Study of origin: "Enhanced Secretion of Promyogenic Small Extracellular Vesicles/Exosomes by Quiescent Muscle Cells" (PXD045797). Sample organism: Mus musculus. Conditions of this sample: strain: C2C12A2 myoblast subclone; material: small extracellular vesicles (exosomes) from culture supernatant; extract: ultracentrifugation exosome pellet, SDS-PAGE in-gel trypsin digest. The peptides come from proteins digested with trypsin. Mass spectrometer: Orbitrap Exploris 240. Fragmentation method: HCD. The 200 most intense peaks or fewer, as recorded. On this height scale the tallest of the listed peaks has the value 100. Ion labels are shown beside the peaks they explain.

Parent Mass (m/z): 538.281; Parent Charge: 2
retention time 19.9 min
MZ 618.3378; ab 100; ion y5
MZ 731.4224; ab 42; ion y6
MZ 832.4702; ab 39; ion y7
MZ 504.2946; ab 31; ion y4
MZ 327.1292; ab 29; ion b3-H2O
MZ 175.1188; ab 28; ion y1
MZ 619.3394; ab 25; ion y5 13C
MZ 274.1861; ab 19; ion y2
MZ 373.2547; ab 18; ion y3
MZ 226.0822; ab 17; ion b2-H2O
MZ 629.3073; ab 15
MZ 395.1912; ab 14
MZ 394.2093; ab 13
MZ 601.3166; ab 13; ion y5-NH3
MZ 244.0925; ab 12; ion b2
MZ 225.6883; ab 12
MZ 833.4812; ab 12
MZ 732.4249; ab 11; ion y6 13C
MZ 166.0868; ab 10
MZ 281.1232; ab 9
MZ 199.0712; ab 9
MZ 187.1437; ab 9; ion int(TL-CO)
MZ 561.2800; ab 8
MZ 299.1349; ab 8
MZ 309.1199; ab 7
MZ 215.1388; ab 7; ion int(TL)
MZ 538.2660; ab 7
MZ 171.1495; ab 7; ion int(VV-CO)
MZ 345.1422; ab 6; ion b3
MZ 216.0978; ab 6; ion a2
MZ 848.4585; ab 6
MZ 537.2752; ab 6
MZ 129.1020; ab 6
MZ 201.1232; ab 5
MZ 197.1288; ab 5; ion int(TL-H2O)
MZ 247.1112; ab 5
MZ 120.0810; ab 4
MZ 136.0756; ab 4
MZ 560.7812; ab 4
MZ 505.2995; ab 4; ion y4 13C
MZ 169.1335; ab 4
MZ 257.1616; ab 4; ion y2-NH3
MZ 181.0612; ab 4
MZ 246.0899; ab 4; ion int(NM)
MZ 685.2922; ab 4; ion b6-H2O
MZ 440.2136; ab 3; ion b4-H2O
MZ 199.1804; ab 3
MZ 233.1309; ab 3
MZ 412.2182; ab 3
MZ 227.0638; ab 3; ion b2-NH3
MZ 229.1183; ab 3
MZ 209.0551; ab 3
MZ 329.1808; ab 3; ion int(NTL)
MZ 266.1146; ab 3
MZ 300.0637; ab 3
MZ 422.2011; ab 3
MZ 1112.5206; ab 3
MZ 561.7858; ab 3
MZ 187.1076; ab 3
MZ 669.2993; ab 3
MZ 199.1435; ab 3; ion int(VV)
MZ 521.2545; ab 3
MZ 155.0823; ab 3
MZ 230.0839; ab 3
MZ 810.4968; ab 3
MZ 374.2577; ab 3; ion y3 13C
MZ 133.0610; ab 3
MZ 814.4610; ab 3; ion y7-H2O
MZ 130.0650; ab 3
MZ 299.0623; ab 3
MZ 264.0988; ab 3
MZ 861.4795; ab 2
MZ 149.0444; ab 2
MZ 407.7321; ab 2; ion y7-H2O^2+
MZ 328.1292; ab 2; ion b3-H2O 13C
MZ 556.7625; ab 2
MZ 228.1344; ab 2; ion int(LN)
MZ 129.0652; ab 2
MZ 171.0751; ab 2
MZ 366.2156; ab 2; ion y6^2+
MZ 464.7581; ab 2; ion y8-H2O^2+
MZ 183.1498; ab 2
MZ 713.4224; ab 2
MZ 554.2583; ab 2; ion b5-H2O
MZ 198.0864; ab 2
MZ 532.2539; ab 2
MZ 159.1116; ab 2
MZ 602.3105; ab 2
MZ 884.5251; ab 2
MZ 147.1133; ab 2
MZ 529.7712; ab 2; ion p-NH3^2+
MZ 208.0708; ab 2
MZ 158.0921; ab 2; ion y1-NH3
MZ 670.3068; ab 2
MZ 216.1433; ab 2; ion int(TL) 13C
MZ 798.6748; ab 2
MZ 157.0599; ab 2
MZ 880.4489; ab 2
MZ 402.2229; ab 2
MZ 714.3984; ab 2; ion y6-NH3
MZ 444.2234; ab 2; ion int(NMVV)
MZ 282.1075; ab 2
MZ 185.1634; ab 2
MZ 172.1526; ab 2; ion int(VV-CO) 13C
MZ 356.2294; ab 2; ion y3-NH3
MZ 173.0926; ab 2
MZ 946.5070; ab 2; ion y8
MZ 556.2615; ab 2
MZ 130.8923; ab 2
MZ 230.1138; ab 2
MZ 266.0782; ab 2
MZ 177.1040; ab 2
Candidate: ENTLNMVVR
Chance of being right: 99%
Mods: none
Elemental formula: C44H78N14O15S
Calculated monoisotopic mass: 1074.5492 Da
Intensity explained: 63%
Bonds covered: 8 of 8
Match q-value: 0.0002
Neutral mass: 1074.547 Da
Order not shown by the fragments: none